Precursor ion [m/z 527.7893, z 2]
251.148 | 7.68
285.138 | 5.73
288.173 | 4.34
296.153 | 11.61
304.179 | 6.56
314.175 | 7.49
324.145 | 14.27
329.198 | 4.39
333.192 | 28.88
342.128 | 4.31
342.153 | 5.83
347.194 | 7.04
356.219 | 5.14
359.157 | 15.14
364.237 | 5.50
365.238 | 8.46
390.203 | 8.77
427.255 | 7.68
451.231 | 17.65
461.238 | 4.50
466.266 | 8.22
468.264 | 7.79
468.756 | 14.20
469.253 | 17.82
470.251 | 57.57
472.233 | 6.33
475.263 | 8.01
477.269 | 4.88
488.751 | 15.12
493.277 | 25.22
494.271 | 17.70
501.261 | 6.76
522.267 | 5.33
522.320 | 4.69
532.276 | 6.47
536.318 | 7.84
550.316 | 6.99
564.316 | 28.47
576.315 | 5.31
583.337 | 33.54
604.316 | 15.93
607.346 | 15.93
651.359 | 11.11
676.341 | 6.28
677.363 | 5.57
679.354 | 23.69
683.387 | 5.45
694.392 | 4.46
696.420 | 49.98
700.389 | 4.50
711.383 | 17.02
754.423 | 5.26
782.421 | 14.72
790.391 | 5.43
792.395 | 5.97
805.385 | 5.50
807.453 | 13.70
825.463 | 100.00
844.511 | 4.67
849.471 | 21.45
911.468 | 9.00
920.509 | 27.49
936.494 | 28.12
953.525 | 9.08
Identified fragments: [(333.192, "y2 +WK"), (470.251, "y3 +H"), (583.337, "y4 +I"), (696.420, "y5 +L"), (825.463, "y6 +E"), (953.525, "y7 +Q"), (477.269, "y7++"), (359.157, "b3 +TQE"), (807.453, "y6-H2O"), (936.494, "y7-NH3"), (468.264, "y7-H2O++"), (468.756, "y7-NH3++"), (342.128, "b3-NH3"), (296.153, "int(HW-CO)"), (324.145, "int(HW)"), (356.219, "int(ELI)"), (364.237, "int(LIH)"), (493.277, "int(ELIH)"), (550.316, "int(LIHW)")]
Proposed sequence: TQELIHWK - possible, 50%; or TQEIIHWK - possible, 50%
The sequence fits with Ile and with Leu.
Precursor neutral mass: 1053.564 Da

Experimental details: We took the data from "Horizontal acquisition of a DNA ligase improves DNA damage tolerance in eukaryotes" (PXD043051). The sample was taken from Adineta vaga. Experimental condition: material: whole animal soluble protein extract. The sample was digested using trypsin. The peptides were measured on timsTOF Pro.